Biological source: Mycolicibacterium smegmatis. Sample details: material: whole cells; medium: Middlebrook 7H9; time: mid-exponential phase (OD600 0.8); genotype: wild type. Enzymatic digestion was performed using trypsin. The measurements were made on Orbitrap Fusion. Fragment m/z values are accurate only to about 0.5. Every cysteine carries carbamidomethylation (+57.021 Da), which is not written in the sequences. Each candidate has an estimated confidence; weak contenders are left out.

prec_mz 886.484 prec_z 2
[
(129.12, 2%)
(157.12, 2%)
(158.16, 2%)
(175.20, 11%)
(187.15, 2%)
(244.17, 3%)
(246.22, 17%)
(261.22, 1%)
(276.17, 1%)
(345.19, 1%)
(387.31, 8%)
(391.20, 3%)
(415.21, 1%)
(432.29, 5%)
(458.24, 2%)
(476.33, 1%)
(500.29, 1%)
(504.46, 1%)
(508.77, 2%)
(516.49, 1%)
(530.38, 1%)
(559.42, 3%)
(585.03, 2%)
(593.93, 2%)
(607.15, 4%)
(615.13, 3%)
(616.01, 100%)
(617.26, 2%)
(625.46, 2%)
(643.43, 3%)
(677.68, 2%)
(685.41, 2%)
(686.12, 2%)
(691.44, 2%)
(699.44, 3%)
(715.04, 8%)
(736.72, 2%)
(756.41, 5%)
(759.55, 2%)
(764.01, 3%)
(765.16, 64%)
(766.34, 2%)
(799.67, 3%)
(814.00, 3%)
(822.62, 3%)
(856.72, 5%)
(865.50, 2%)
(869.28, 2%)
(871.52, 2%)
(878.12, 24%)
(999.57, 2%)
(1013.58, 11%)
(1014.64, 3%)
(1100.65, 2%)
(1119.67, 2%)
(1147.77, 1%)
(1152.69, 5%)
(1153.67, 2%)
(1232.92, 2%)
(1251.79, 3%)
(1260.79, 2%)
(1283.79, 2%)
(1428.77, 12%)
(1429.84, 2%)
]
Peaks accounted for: 175.20 (y(1)), 246.22 (y(2)), 1013.58 (y(8)), 691.44 (y(11)++), 765.16 (y(12)++), 822.62 (y(13)++), 244.17 (b(2)), 391.20 (b(3)), 759.55 (b(6)), 856.72 (b(7)), 1260.79 (b(10)), 699.44 (b(11)++), 764.01 (b(12)++), 799.67 (b(13)++), 1152.69 (y(9)-NH3), 1251.79 (y(10)-NH3), 1014.64 (y(8) isotope), 1153.67 (y(9)-NH3 isotope)
Candidate sequences:
* KDFIVRPYQIHEAR (prob. 0.99)
PTMs: none; Molecular formula: C81H126N24O21; Monoisotopic mass: 1770.9529 Da; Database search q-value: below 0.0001; From protein: Indole-3-glycerol phosphate synthase (trpC, A0QX95); Position in protein: 119-132; Measured neutral mass: 1770.953 Da